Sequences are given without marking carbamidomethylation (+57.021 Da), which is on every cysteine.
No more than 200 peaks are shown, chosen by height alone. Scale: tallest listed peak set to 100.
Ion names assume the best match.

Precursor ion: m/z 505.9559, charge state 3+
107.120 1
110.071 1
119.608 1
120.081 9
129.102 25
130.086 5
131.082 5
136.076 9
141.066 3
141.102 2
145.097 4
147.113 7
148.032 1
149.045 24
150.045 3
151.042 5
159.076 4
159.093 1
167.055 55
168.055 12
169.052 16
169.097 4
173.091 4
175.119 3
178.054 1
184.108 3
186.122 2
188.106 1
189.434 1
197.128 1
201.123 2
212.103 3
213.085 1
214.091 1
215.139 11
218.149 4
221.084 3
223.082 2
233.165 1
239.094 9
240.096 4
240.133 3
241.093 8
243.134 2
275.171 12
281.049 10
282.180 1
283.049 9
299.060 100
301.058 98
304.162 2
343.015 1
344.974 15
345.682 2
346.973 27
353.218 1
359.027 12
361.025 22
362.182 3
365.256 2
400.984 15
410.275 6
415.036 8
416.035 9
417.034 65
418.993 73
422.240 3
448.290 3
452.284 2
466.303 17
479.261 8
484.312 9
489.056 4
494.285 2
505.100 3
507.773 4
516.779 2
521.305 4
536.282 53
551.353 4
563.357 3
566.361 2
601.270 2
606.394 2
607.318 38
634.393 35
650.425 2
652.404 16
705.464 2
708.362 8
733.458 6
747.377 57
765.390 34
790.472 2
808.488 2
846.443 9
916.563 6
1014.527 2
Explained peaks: 747.38 y9-H2O, 536.28 y6, 607.32 y7, 634.39 b6-H2O, 765.39 y9, 129.10 y1-H2O, 466.30 b4-H2O, 652.40 b6, 275.17 y3, 215.14 a2, 484.31 b4, 846.44 y10-H2O, 120.08 immonium F, 479.26 y5, 708.36 y8, 147.11 y1, 410.28 KLPA internal, 733.46 b7-H2O, 130.09 y1-NH3, 507.77 y12-H2O++, 218.15 y2, 422.24 y4, 240.13 y5++, 563.36 b5-H2O, 345.68 y8-H2O++, 1014.53 y12-H2O, 243.13 b2, 304.16 y7++, 808.49 b8, 516.78 y12++, 790.47 b8-H2O, 201.12 y2-NH3, 353.22 b3-H2O, 282.18 b5-H2O++
Call: EIKLPAVGTAGGFGAK
Probability: 0.99
Other possibilities: none close
Theoretical neutral mass: 1514.8457 Da
Share of listed intensity explained: 36%
Backbone bonds with an ion: 12 of 15
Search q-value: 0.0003
Protein match: prolyl oligopeptidase (SAMN05444388_101632, A0A1M5GZK3)
Location: 372-387
Neutral mass: 1514.846 Da

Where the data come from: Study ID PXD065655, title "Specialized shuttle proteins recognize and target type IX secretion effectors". Taxonomy: Flavobacterium johnsoniae. Sample conditions: strain: CJ1827 (streptomycin-resistant derivative of ATCC 17061); material: cell lysate; medium: Casitone Yeast Extract (CYE); extract: anti-GFP co-immunoprecipitation after DSSO cross-linking. Proteolytic enzyme: trypsin. MS used: Q Exactive Plus. Charge deconvolution was applied to those fragments whose charge was readable.